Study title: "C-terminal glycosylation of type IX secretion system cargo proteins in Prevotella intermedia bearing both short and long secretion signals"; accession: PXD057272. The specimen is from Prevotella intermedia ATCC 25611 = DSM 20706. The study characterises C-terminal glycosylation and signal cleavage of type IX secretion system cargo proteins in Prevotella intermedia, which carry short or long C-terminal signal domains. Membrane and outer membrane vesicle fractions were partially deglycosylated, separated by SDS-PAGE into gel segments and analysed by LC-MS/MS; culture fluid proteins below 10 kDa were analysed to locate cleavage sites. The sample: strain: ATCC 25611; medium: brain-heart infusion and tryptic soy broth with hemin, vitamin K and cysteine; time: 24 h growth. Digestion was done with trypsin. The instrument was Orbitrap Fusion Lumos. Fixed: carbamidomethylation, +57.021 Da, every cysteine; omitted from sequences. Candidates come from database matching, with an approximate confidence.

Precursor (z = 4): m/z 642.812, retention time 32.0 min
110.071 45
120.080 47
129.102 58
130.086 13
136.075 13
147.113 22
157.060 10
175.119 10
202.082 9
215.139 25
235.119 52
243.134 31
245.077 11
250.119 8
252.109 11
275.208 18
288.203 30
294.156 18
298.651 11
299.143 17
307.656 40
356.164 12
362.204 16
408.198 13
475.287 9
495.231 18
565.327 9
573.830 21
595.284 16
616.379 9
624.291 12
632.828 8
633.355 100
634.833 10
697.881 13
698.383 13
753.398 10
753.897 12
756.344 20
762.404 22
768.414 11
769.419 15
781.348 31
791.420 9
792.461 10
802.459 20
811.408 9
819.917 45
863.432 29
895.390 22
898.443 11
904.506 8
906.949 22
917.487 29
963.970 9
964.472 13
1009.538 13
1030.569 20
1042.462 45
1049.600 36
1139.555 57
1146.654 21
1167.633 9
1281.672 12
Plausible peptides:
1. GVHNSFNSSDEINHLDWNNLKK [high, 99%]
Modifications: none | Matched intensity: 51% | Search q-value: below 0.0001
Peak annotations:
a2: 129.102
imm F: 120.080
imm H: 110.071
y13^2: 819.917
internal EI: 243.134
y7: 917.487
y14^2: 863.432
internal EI-CO: 215.139
y15^2: 906.949
y12^2: 762.404
y1: 147.113
y6: 802.459
b7: 756.344
y8: 1030.569
b3: 294.156
y2: 275.208
b5: 495.231
y16^2+i: 964.472
y11^2+i: 698.383
b4: 408.198
y11^2: 697.881
y1-NH3: 130.086
b6-H2O: 624.291
y12-NH3^2: 753.897
y10: 1281.672
internal DE: 245.077
internal HN: 252.109
y15-NH3^2: 898.443
y12-H2O^2: 753.398
y5: 616.379
y9: 1167.633
y13-NH3^2: 811.408
internal NS: 202.082
y16^2: 963.970
y10-NH3^2: 632.828
Apparently also in the isolation window: HPGTVFAVISQK/2 at m/z 642.36, with b2 235.119, y3 362.204, y4 475.287, y7 792.461, y10 1049.600, y11 1146.654